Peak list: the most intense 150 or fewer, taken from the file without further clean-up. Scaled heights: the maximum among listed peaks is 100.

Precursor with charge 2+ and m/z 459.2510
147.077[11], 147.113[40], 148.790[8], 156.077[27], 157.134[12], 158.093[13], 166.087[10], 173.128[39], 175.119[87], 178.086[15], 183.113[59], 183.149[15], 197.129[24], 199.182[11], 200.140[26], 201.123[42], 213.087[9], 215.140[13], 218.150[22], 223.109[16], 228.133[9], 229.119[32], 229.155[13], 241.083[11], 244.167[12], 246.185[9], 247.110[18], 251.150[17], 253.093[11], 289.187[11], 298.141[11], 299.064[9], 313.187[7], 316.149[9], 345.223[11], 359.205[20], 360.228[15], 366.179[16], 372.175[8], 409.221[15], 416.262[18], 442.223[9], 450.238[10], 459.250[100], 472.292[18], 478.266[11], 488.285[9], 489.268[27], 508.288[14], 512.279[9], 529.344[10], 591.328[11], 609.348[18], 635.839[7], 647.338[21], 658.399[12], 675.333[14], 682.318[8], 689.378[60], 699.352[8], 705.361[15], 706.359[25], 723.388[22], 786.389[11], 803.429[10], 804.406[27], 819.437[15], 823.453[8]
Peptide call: LDSLEAAAK, firm
PTMs: none; Bonds covered: 8 of 8; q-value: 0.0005; Neutral mass: 916.487 Da; Residues whose order the peaks leave open: none
Identified fragments: 147.113 (y1), 200.140 (y2-H2O), 201.123 (a2), 218.150 (y2), 229.119 (b2), 289.187 (y3), 298.141 (b3-H2O), 316.149 (b3), 360.228 (y4), 450.238 (precursor-H2O^2), 459.250 (precursor^2), 489.268 (y5), 689.378 (y7), 786.389 (y8-H2O), 804.406 (y8)

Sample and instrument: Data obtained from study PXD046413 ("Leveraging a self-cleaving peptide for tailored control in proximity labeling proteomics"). Source organism: Homo sapiens. The sample: material: cells; extract: streptavidin pull-down of biotinylated proteins. Peptides were produced with trypsin as the protease. Tandem mass spectra were obtained on Q Exactive HF. These are deconvoluted peaks, so an ion of higher charge, the precursor included, can appear at its 1+ m/z.